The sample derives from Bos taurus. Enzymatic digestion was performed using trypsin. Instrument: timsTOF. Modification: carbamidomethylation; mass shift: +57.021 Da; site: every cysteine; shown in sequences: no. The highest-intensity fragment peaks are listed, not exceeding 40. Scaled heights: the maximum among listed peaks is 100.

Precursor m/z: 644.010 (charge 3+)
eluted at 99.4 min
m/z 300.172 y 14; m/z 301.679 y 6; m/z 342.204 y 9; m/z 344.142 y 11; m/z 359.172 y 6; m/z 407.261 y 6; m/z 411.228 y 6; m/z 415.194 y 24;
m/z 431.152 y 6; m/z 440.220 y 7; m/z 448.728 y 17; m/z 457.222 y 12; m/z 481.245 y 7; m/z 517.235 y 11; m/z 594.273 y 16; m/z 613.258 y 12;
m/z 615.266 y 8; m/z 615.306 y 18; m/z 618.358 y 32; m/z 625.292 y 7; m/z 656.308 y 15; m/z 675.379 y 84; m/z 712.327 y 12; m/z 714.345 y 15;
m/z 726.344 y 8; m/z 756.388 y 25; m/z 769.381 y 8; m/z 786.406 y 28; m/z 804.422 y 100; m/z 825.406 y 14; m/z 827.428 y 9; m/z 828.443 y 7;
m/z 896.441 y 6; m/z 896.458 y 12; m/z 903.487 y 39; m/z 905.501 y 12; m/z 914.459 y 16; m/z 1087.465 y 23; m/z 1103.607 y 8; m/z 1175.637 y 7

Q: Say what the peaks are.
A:
b2: 300.172
int(DEV): 344.142
int(PNF): 359.172
y3: 407.261
b3: 415.194
int(WDE): 431.152
y5: 618.358
b5-H2O: 625.292
y6: 675.379
b6: 756.388
y7-H2O: 786.406
y7: 804.422
b7: 827.428
b8-H2O: 896.458
y8: 903.487
b8: 914.459
y10: 1103.607

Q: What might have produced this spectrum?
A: LWDEVLASLVEGPNFLK (99%)

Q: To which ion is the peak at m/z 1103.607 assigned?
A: Identity of m/z 1103.607: y10 - the last 10 residues (SLVEGPNFLK), charge 1+.

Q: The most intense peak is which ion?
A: At m/z 804.422: y7, corresponding to the last 7 residues (EGPNFLK), charge 1+.